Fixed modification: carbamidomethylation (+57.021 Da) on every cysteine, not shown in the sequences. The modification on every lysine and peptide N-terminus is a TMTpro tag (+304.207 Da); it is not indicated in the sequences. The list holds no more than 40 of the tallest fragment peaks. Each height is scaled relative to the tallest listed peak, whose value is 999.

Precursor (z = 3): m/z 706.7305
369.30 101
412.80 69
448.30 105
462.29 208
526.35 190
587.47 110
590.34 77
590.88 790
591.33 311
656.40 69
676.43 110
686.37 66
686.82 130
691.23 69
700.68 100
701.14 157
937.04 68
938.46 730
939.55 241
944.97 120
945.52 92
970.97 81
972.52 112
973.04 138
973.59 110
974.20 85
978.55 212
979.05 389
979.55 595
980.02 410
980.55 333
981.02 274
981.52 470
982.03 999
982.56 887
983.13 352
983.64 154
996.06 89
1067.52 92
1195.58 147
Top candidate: KSVQEPANCHLAR (prob. 0.99)
PTMs: only the fixed ones
Calculated monoisotopic mass: 2117.1661 Da
Precursor error: +1.7 ppm
Explained intensity: 31%
Bonds covered: 8 of 12
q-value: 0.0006
Organism: Macaca mulatta
Residues the ladder does not order: S2-V3, P6-N8, C9-H10
Labelled peaks:
369.30  b1^2
462.29  b3^2
526.35  b4^2
587.47  b10^3
590.88  b5^2
656.40  y5
691.23  y12^2
701.14  precursor-H2O^3
937.04  b11^2
938.46  y8
939.55  y8+i
972.52  b12^2
1067.52  y9
1195.58  y10

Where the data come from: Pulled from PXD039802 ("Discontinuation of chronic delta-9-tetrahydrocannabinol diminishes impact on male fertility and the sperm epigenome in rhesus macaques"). The material is from Macaca mulatta. Experimental condition: run type: fraction series; material: seminal fluid; mixed conditions: pre-THC, moderate THC, heavy THC and post-discontinuation samples plus pooled reference. For digestion, trypsin was used. Instrument = Orbitrap Fusion. Fragment m/z values are accurate only to about 0.5.